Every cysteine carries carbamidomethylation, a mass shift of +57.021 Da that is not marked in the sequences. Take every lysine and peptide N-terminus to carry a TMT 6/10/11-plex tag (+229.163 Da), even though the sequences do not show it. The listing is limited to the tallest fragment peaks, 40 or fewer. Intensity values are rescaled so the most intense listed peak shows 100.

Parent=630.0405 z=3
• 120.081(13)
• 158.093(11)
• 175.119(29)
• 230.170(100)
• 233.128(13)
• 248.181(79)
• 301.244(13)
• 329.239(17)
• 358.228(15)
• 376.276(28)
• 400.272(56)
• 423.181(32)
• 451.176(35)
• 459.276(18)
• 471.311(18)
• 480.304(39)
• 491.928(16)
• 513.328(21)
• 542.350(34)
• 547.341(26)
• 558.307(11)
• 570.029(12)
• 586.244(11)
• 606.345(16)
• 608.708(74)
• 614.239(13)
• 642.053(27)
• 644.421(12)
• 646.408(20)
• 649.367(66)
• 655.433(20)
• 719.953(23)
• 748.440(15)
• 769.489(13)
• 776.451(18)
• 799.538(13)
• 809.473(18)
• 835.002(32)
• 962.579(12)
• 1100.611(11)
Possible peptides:
1. VAAALTAM[Oxidation]DKPLGR	0.99
Modifications: oxidation on M8
Theoretical neutral mass: 1887.1017 Da
Share of listed intensity explained: 38%
Bond coverage: 7 of 13
Source protein: Thymidine phosphorylase (TYMP, P19971)
Location: 266-279
Species: Homo sapiens
Neutral mass: 1887.100 Da
Peak labels:
175.119 y1
799.538 y5
329.239 b1
400.272 b2
471.311 b3
542.350 b4
655.433 b5
158.093 y1-17
558.307 y8-17^2
301.244 a1
608.708 precursor-64^3
230.170 cleaved tag

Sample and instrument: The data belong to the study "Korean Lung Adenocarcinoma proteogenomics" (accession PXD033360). Sample source (organism): Homo sapiens. Conditions of this sample: material: lung tissue; clinical group: never-smoker lung adenocarcinoma without EGFR or ALK alteration; extract: tryptic peptides, high-pH reversed-phase fraction, global proteome; fraction: 19. Protein digestion was performed with trypsin. The peptide ions were fragmented by HCD; the mass spectrometer was Q Exactive.